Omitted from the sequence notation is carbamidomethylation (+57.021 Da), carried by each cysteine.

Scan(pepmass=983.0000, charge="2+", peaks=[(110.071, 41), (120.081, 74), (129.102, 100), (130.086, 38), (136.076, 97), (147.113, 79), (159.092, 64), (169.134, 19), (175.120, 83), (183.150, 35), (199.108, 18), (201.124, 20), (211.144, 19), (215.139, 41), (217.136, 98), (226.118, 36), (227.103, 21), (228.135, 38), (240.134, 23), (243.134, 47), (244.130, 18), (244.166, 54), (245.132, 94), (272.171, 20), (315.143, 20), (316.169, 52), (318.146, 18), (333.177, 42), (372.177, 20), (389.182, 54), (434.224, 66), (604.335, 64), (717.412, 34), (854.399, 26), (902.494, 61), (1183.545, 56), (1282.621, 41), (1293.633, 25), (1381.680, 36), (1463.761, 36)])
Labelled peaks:
147.11  y1
333.18  y3
434.22  y4
604.34  y6
717.41  y7
902.49  y9
1293.63  y12
1463.76  y14
245.13  b2
316.17  b3
129.10  y1-18
130.09  y1-17
217.14  a2
215.14  int IT
228.14  int LN
315.14  int AWG
136.08  imm. Y
159.09  imm. W
Putative peptide: MLAWGLNNYGQLGITGEK
Assignment confidence: very high, 99%
Elemental formula: C88H137N23O26S
Theoretical neutral mass: 1963.9826 Da
Precursor error: +1.5 ppm
Cleavages seen: 10 of 17
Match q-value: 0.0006
Precursor neutral mass: 1963.985 Da

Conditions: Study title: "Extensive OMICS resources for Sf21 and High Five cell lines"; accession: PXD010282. The study's record names Spodoptera frugiperda and Trichoplusia ni. The sample: strain: Sf21; material: cells; extract: tryptic peptides, high pH reversed-phase prefractionated; method: MaxQuant Andromeda peak list, HCD FTMS. Cleavage enzyme: trypsin. Fragment m/z values are singly charged equivalents where a charge could be assigned, and as recorded otherwise.